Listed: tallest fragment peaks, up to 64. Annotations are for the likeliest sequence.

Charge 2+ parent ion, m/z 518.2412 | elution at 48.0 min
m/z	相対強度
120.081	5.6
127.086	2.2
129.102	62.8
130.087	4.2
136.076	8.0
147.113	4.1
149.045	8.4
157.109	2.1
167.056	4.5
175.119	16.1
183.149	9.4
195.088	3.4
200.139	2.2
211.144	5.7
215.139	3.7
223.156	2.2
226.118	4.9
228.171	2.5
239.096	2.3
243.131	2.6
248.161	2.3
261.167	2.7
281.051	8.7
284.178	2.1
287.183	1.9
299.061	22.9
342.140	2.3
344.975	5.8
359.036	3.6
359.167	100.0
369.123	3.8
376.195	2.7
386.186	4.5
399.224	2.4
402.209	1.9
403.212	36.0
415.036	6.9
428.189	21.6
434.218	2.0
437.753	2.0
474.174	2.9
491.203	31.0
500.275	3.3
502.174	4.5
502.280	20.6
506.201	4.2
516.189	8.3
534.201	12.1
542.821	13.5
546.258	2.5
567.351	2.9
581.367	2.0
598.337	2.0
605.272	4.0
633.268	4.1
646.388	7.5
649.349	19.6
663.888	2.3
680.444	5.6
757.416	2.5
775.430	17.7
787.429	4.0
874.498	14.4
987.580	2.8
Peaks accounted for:
175.119: y1
403.212: y3
502.280: y4
649.349: y5
534.201: b4
633.268: b5
157.109: y1-18
386.186: y3-17
243.131: y4-17^2+
369.123: b3-18
516.189: b4-18
605.272: a5
120.081: imm(F)
Putative IDs:
1. C[+39.9949]DKFVPMR, probability 0.70
Measured neutral mass: 1034.468 Da

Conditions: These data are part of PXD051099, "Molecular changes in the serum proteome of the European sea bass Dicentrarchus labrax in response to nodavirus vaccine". Organism(s): Dicentrarchus labrax. Sample details: material: blood serum. The proteins had been digested by trypsin. The mass spectrometer was Orbitrap Exploris 480.